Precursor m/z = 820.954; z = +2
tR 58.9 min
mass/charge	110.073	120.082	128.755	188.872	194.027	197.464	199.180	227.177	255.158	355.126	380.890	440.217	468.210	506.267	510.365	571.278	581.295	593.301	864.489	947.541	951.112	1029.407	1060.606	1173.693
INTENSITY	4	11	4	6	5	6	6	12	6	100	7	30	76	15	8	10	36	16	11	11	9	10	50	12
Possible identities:
1) [+43.0058]-EGTHIIQHTILHAK (low)
Peak annotations: immonium H 110.073, y_8 947.541, y_9 1060.606, y_10 1173.693

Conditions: Derived from Homo sapiens. Precursors were fragmented using HCD.